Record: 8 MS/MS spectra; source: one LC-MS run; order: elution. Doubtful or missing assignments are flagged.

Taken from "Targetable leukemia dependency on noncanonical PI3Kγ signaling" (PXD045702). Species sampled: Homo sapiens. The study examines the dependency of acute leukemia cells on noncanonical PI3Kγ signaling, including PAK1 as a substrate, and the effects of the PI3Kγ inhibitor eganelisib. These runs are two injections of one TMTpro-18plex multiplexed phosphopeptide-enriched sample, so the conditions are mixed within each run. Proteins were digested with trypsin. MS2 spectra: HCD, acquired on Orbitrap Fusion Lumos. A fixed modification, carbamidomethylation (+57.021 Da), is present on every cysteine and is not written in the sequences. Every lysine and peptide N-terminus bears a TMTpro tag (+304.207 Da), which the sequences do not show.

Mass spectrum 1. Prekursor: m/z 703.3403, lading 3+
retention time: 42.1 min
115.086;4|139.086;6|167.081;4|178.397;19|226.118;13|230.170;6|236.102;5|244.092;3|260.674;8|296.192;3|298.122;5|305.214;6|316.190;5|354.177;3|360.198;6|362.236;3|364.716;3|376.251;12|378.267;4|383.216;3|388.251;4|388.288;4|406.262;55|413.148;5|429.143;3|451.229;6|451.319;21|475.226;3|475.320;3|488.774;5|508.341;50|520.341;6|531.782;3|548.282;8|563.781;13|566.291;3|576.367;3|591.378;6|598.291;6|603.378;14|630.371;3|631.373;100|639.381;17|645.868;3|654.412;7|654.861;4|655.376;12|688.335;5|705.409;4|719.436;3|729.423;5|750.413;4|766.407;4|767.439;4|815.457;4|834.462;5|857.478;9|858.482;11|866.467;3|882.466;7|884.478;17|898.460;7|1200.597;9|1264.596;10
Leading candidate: TPQPSS(ph)PM(ox)DQMGK (confident)
Matched intensity: 57%; Cleavages seen: 9 of 12
Fragment assignments:
226.12 PQ internal
244.09 DQ internal
305.21 tag ion
378.27 a_1
406.26 b_1
451.32 y_1
475.32 a_2
508.34 y_2
531.78 y_7-64(2+)
563.78 y_7(2+)
598.29 y_8-98(2+)
603.38 a_3
631.37 b_3
639.38 y_3
750.41 y_4-17
767.44 y_4
815.46 b_5
882.47 y_5
884.48 b_6-98

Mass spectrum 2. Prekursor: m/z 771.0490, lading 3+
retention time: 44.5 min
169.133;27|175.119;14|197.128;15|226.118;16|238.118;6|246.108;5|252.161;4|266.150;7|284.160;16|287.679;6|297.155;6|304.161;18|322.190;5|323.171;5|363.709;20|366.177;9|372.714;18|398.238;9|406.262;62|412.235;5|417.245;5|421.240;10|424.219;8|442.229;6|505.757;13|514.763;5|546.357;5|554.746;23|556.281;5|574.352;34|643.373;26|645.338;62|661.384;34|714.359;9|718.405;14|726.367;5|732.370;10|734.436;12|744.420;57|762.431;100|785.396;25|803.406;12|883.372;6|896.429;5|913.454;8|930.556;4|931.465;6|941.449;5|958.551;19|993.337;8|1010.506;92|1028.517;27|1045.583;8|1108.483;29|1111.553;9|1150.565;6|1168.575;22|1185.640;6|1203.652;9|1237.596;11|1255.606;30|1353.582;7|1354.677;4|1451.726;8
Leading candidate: TPASTPVSGTPQAS(ph)PMIER (confident)
Matched intensity: 81%; Cleavages seen: 12 of 18
Fragment assignments:
169.13 PV-28 internal
175.12 y_1
197.13 PV internal
226.12 PQ internal
246.11 SGT internal
266.15 PVS-18 internal
284.16 PVS internal
297.16 PQA internal
304.16 y_2
323.17 y_5(2+)
406.26 b_1
417.25 y_3
442.23 PVSGT internal
505.76 y_9-98(2+)
546.36 a_3
554.75 y_9(2+)
556.28 y_10-98(2+)
574.35 b_3
643.37 b_4-18
645.34 y_5
661.38 b_4
714.36 y_6-98
726.37 y_14-98(2+)
734.44 a_5
744.42 b_5-18
762.43 b_5
785.40 y_7-98
883.37 y_7
913.45 y_8-98
930.56 a_7
958.55 b_7
1010.51 y_9-98
1045.58 b_8
1108.48 y_9
1111.55 y_10-98
1168.58 y_11-98
1185.64 b_10-18
1203.65 b_10
1255.61 y_12-98
1353.58 y_12
1354.68 y_13-98
1451.73 y_14-98

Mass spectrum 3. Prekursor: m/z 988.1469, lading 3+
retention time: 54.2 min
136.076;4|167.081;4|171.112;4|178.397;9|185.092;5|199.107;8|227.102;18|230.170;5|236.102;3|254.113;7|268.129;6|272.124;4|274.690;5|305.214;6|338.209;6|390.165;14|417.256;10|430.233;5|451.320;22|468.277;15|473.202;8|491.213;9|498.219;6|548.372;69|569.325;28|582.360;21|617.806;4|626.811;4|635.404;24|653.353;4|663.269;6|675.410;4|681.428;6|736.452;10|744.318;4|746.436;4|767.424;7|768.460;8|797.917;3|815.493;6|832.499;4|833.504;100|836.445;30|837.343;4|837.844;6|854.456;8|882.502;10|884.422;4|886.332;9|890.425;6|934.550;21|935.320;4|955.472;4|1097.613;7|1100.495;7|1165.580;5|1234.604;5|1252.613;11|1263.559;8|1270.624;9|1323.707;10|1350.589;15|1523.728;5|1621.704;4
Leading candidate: YTPTS(ph)PSYSPSSPEYTPTSPK (leaning) or YTPTSPS(ph)YSPSSPEYTPTSPK (doubtful)
These differ only in where the modification sits.
Fragment assignments, assuming the first:
136.08 imm. Y
167.08 PS-18 internal
171.11 TP-28 internal
185.09 PS internal
199.11 TP internal
227.10 PE internal
254.11 SPS-18 internal
272.12 SPS internal
274.69 y_2(2+)
305.21 tag ion
390.17 PEY internal
417.26 y_5(2+)
451.32 y_1
468.28 b_1
491.21 PEYT internal
498.22 PSSPE internal
548.37 y_2
569.33 b_2
635.40 y_3
653.35 y_9-18(2+)
736.45 y_4
767.42 b_4
797.92 y_12(2+)
815.49 y_5-18
833.50 y_5
836.45 b_5-98
934.55 y_6
1097.61 y_7
1100.50 b_7-18
1263.56 b_8-18
1270.62 b_9-98
1323.71 y_9
1350.59 b_9-18
1621.70 b_12-18

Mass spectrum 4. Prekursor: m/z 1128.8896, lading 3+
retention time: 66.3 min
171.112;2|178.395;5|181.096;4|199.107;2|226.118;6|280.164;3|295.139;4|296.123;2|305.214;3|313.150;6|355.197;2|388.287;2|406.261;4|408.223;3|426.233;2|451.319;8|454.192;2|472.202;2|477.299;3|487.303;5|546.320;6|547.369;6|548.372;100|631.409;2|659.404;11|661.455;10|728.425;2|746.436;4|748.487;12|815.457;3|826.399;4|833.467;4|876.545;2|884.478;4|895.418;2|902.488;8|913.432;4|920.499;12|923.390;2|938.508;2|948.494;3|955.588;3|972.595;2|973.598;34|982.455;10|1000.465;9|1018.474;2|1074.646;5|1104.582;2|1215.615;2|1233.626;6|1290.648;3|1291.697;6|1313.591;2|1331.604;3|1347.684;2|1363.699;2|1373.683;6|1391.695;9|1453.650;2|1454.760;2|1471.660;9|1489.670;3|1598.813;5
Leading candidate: TAS(ph)ISSSPSEGTPTVGSYGCTPQSLPK (confident)
Matched intensity: 81%; Cleavages seen: 15 of 26
Fragment assignments:
171.11 TP-28 internal
181.10 TP-18 internal
199.11 TP internal
226.12 PQ internal
295.14 PQS-18 internal
305.21 tag ion
313.15 PQS internal
355.20 PTVG internal
406.26 b_1
426.23 PQSL internal
451.32 y_1
472.20 PSEGT internal
477.30 b_2
487.30 y_6(2+)
546.32 b_3-98
548.37 y_2
659.40 b_4-98
661.46 y_3
746.44 b_5-98
748.49 y_4
826.40 b_5-18
833.47 b_6-98
876.55 y_5
913.43 b_6-18
920.50 b_7-98
948.49 y_15(2+)
955.59 y_6-18
973.60 y_6
1000.47 b_7-18
1018.47 b_7
1074.65 y_7
1104.58 b_9-98
1233.63 b_10-98
1290.65 b_11-98
1291.70 y_9
1313.59 b_10-18
1331.60 b_10
1391.70 b_12-98
1454.76 y_10
1471.66 b_12-18
1489.67 b_12
1598.81 y_12

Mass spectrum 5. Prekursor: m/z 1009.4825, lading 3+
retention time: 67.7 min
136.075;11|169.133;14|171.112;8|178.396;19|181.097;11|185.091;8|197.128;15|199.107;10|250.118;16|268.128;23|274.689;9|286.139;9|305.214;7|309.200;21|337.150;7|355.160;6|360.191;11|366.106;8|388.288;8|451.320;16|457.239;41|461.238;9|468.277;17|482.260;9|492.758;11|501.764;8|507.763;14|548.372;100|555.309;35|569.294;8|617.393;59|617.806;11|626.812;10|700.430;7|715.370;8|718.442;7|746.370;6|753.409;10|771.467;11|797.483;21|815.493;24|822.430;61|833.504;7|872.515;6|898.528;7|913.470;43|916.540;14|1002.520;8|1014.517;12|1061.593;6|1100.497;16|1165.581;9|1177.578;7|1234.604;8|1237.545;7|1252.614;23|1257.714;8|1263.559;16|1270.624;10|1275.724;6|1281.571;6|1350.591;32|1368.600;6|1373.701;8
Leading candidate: YSPTS(ph)PTYSPTSPVYTPTS(ph)PK (confident)
Matched intensity: 76%; Cleavages seen: 12 of 20
Fragment assignments:
136.08 imm. Y
169.13 PV-28 internal
171.11 PT-28 internal
181.10 PT-18 internal
185.09 SP internal
197.13 PV internal
199.11 PT internal
268.13 SPT-18 internal
274.69 y_2(2+)
286.14 SPT internal
305.21 tag ion
309.20 y_3-98(2+)
360.19 PVY internal
366.11 PTS(ph) internal
451.32 y_1
457.24 y_5(2+)
461.24 PVYT internal
468.28 b_1
482.26 PTSPV internal
507.76 y_6(2+)
548.37 y_2
555.31 b_2
617.39 y_3-98
715.37 y_3
718.44 y_4-98
753.41 b_4
815.49 y_5-98
822.43 b_5-98
913.47 y_5
916.54 y_6-98
1014.52 y_6
1100.50 b_7-18
1177.58 y_7
1263.56 b_8-18
1270.62 b_9-98
1275.72 y_9-98
1281.57 b_8
1350.59 b_9-18
1368.60 b_9
1373.70 y_9

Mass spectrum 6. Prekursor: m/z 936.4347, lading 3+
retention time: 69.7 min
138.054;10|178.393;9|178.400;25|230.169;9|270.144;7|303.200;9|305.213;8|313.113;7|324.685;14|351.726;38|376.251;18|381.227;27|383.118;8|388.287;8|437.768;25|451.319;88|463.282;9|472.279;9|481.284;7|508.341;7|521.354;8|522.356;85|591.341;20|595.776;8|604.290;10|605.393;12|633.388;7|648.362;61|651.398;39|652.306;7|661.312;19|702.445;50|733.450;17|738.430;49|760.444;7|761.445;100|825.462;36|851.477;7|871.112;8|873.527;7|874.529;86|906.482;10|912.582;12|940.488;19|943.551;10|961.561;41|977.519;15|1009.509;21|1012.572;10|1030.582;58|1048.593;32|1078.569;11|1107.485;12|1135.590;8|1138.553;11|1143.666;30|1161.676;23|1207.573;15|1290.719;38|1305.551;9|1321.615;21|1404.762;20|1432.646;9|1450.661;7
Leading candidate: ASQGLLSSIENS(ph)ES(ph)DSSEAK (confident)
Matched intensity: 66%; Cleavages seen: 18 of 19
Fragment assignments:
305.21 tag ion
376.25 b_1
451.32 y_1
463.28 b_2
522.36 y_2
591.34 b_3
633.39 y_3-18
648.36 b_4
651.40 y_3
733.45 a_5
738.43 y_4
761.45 b_5
825.46 y_5
874.53 b_6
940.49 y_6
943.55 b_7-18
961.56 b_7
1009.51 y_7-98
1030.58 b_8-18
1048.59 b_8
1107.49 y_7
1138.55 y_8-98
1143.67 b_9-18
1161.68 b_9
1290.72 b_10
1305.55 y_9-98
1404.76 b_11

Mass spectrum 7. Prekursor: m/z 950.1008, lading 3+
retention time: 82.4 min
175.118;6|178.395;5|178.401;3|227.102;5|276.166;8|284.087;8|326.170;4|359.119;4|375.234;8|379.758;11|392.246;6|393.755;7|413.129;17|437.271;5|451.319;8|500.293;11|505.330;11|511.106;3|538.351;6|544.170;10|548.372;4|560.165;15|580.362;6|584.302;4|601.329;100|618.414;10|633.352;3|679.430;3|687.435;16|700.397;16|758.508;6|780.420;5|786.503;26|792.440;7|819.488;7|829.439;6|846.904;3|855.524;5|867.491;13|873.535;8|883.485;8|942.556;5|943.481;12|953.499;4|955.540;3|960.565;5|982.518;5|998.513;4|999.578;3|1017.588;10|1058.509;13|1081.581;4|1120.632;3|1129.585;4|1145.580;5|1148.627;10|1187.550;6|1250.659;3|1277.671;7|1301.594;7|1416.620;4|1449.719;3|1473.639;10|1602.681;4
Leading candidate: SLLS(ph)VSSGMEGDNEDNEVPEVTR (confident)
Matched intensity: 60%; Cleavages seen: 16 of 22
Fragment assignments:
175.12 y_1
227.10 PE internal
276.17 y_2
326.17 EVP internal
359.12 DNE internal
375.23 y_3
392.25 b_1
505.33 b_2
584.30 y_5-17
601.33 y_5
618.41 b_3
687.44 b_4-98
700.40 y_6
786.50 b_5-98
829.44 y_7
873.54 b_6-98
943.48 y_8
953.50 b_6-18
960.57 b_7-98
1017.59 b_8-98
1058.51 y_9
1148.63 b_9-98
1187.55 y_10
1277.67 b_10-98
1301.59 y_11
1416.62 y_12
1449.72 b_12-98
1473.64 y_13
1602.68 y_14

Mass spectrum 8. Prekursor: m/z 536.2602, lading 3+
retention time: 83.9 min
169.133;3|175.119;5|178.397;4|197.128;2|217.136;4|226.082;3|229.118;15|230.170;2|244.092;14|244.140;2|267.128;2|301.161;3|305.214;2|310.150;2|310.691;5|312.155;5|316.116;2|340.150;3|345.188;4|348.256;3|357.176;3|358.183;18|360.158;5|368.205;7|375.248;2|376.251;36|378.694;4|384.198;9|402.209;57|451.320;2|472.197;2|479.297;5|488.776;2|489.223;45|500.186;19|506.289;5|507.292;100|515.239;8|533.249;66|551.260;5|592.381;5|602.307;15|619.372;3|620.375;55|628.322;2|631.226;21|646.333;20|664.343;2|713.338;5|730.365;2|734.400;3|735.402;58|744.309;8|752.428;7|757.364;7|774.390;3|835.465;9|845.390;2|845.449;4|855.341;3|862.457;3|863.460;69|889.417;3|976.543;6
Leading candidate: AMLDQLMGTS(ph)R (fairly confident) or AMLDQLMGT(ph)SR (doubtful)
These differ only in where the modification sits.
Matched intensity: 75%; Cleavages seen: 8 of 10
Fragment assignments, assuming the first:
175.12 y_1
229.12 LD internal
244.09 DQ internal
244.14 y_2-98
267.13 y_5-98(2+)
305.21 tag ion
316.12 y_5(2+)
345.19 y_3-98
348.26 a_1
357.18 LDQ internal
360.16 MLD internal
376.25 b_1
402.21 y_4-98
479.30 a_2
500.19 y_4
507.29 b_2
533.25 y_5-98
592.38 a_3
620.38 b_3
631.23 y_5
646.33 y_6-98
735.40 b_4
744.31 y_6
774.39 y_7-98
835.47 a_5
845.45 b_5-18
855.34 y_7-17
863.46 b_5
889.42 y_8-98
976.54 b_6